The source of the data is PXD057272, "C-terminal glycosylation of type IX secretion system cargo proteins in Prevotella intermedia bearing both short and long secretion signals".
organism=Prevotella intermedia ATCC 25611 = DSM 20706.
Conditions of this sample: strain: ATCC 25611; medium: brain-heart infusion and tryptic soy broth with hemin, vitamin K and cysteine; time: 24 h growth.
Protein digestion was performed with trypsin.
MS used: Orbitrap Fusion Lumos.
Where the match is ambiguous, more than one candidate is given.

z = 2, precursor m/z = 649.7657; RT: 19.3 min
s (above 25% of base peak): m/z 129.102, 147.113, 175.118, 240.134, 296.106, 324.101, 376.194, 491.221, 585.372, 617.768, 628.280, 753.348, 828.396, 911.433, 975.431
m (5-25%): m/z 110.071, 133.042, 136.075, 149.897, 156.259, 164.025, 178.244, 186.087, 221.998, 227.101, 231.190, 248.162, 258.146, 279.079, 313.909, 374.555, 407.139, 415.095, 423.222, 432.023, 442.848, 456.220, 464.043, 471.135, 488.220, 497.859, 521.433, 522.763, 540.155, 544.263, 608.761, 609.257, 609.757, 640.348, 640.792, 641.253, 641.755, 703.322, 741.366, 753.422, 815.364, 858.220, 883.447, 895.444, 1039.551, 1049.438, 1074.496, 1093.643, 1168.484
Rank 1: C(+57.02)YM(+15.99)SLHDSNR [99%]
PTMs: carbamidomethylation on C1 and oxidation on M3
Elemental formula: C51H79N17O19S2
Calculated monoisotopic mass: 1297.5180 Da
Cleavages seen: 7 of 9
Residues the ladder does not order: C1-Y2, S8-N9
Peak labels: 296.106 a(2); 828.396 y(7); 628.280 y(5); 911.433 y(8)-CH4SO; 617.768 precursor-CH4SO++; 491.221 y(4); 376.194 y(3); 324.101 b(2); 975.431 y(8); 175.118 y(1); 741.366 y(6); 456.220 y(8)-CH4SO++; 488.220 y(8)++; 471.135 b(3); 641.755 precursor-NH3++ isotope; 110.071 imm(H); 641.253 precursor-NH3++; 407.139 b(3)-CH4SO; 133.042 a(1); 1074.496 y(9)-CH4SO; 136.075 imm(Y); 540.155 b(4)-H2O